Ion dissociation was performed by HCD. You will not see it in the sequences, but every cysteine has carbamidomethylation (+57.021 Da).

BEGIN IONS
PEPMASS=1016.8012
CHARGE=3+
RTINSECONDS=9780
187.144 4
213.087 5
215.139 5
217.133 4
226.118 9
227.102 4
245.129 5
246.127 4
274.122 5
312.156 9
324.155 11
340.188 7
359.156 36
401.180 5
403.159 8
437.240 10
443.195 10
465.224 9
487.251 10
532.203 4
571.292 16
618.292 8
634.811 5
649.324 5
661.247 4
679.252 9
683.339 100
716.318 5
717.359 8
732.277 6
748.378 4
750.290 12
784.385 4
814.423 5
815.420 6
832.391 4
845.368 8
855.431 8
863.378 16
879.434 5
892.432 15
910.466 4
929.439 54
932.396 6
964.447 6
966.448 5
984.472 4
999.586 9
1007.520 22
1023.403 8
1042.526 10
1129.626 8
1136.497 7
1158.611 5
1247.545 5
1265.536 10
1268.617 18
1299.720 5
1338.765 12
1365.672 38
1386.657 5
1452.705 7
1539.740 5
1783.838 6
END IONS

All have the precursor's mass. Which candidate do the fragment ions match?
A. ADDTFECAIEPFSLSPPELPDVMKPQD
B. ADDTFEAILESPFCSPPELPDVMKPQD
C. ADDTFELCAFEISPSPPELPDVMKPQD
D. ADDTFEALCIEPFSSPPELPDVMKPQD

Option D: ADDTFEALCIEPFSSPPELPDVMKPQD.

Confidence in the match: 0.99
Peak labels: 213.09 = internal-PD | 217.13 = internal-PF-CO | 226.12 = internal-PQ | 227.10 = internal-EP | 245.13 = internal-PF | 246.13 = internal-LC-CO | 274.12 = internal-LC | 312.16 = internal-PDV | 324.16 = internal-PPE | 340.19 = internal-IEP | 359.16 = y3 | 437.24 = internal-PPEL | 443.20 = internal-PDVM | 465.22 = y8²⁺ | 487.25 = y4 | 532.20 = b5-H2O | 571.29 = internal-PDVMK | 618.29 = y5 | 634.81 = y11²⁺ | 661.25 = b6-H2O | 679.25 = b6 | 683.34 = y12²⁺ | 717.36 = y6 | 732.28 = b7-H2O | 750.29 = b7 | 832.39 = y7 | 845.37 = b8-H2O | 863.38 = b8 | 892.43 = y16²⁺ | 929.44 = y8 | 1023.40 = b9 | 1042.53 = y9 | 1136.50 = b10 | 1265.54 = b11 | 1268.62 = y11 | 1365.67 = y12 | 1452.71 = y13 | 1539.74 = y14